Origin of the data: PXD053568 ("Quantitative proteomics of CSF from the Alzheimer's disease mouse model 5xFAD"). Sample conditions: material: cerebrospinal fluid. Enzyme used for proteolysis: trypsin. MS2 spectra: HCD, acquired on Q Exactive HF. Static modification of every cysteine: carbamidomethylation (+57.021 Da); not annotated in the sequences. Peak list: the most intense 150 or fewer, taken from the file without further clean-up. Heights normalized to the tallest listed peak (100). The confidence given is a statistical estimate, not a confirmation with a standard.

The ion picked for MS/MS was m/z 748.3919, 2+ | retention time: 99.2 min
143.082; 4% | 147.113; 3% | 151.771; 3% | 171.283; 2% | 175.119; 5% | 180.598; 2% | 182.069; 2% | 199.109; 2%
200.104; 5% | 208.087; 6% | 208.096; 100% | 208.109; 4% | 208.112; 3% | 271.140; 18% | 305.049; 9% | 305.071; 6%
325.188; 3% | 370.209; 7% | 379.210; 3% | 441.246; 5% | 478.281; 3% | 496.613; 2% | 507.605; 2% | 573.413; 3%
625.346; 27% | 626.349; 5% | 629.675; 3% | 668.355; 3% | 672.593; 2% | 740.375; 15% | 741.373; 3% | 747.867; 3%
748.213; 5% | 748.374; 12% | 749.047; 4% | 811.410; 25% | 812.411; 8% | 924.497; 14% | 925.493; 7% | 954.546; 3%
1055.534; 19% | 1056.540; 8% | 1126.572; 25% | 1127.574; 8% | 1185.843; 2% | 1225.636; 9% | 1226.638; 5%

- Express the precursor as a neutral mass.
  1494.769 Da, found by subtracting 1.00728 from the m/z and multiplying the difference by 2.

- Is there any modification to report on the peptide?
  Yes: deamidation on N9.

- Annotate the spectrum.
  - y1 +R, 175.12
- y3 +GF, 379.21
- y4 +V, 478.28
- y5 +F, 625.35
- y6 +N(deam), 740.38
- y7 +A, 811.41
- y8 +I, 924.50
- y9 +M, 1055.53
- y10 +A, 1126.57
- y11 +V, 1225.64
- b2 +AA, 143.08
- b3 +Q, 271.14
- b4 +V, 370.21
- b5 +A, 441.25
- internal-AQ, 200.10
- y5 isotope, 626.35
- y6 isotope, 741.37
- y7 isotope, 812.41
- y8 isotope, 925.49
- y9 isotope, 1056.54
- y10 isotope, 1127.57
- y11 isotope, 1226.64

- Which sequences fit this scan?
  AAQVAMIAN(deam)FVGFR
Match probability: 99%

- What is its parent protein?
  Angiotensinogen (Agt, P11859), residues 94 to 107.